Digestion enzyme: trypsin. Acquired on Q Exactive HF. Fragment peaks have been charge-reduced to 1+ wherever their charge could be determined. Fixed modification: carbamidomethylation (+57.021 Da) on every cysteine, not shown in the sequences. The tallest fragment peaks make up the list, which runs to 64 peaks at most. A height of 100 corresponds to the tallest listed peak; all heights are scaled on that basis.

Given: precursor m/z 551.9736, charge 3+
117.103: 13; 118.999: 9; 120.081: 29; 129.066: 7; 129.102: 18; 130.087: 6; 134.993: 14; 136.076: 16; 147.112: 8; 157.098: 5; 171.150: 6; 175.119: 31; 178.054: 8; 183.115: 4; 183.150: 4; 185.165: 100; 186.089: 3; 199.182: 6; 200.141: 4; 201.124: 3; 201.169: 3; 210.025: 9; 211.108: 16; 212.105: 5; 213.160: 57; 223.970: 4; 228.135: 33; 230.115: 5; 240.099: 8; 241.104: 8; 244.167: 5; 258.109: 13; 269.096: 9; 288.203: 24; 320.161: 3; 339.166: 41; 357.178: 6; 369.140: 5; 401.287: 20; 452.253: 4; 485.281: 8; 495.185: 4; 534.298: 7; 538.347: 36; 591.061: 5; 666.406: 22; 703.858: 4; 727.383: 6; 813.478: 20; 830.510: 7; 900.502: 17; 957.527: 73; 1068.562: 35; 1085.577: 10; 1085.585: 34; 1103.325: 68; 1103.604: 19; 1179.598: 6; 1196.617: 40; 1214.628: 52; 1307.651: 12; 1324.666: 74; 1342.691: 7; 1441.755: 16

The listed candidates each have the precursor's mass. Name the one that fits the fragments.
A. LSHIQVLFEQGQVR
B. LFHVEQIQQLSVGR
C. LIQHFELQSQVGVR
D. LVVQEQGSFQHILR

The answer is D. b and y ions matched to peaks: 3 for A, 1 for B, 1 for C and 13 for D.

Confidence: secure, 99%
Labelled peaks: {"175.119": "y1", "288.203": "y2", "401.287": "y3", "538.347": "y4", "666.406": "y5", "813.478": "y6", "900.502": "y7", "957.527": "y8", "1085.585": "y9", "1214.628": "y10", "1342.691": "y11", "1441.755": "y12", "213.160": "b2", "1068.562": "y9-17", "1196.617": "y10-18", "1324.666": "y11-18", "185.165": "a2", "186.089": "int(QG)", "200.141": "int(VQ-28)", "228.135": "int(VQ)", "230.115": "int(QE-28)", "240.099": "int(QE-18)", "258.109": "int(QE)", "339.166": "int(VQE-18)", "357.178": "int(VQE)", "120.081": "imm F"}